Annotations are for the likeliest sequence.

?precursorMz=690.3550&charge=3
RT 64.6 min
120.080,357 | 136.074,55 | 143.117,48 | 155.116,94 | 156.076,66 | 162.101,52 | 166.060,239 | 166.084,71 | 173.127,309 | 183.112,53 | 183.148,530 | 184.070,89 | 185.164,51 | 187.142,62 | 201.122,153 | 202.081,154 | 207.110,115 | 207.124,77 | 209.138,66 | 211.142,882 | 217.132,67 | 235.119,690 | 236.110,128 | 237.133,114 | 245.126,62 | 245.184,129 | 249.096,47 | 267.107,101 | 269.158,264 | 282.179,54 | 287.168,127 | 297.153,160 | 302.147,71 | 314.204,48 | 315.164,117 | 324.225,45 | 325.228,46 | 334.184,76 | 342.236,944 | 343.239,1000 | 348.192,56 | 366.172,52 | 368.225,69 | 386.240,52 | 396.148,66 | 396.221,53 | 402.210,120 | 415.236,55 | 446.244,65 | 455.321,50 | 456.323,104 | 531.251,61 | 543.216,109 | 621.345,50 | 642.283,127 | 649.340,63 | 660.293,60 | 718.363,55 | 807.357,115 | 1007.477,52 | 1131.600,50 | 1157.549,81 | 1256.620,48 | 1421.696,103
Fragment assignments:
mz,ion
120.080,imm. F
166.084,y1
184.070,b3-H2O
202.081,b3
287.168,a4
297.153,b4-H2O
315.164,b4
396.221,b5-H2O
402.210,y3
531.251,y4
642.283,y5-H2O
660.293,y5
807.357,y6
1007.477,y8
1421.696,y12
Rank 1: GGSLVPHPFGISLFEEHVF [0.99]
Matched intensity: 19% | Cleavages seen: 9 of 18 | Source protein: Low-density lipoprotein receptor-related protein 2 (Lrp2, A2ARV4) | Organism: Mus musculus | Measured neutral mass: 2068.043 Da | Cleavage: one end was not made by the enzyme | Stretches of unproven order: G1-S3, V5-H7, P8-I11, S12-L13, H17-V18

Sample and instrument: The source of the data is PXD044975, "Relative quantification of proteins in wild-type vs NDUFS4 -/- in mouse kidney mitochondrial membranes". The biological source of the sample is Mus musculus. Recorded for this sample: material: kidney mitochondrial membranes; genotype: Ndufs4 knockout (-/-); health: Leigh syndrome model; time: age 4-5 weeks. Proteolysis: trypsin. Instrument used: Q Exactive HF. Fragmentation used: HCD.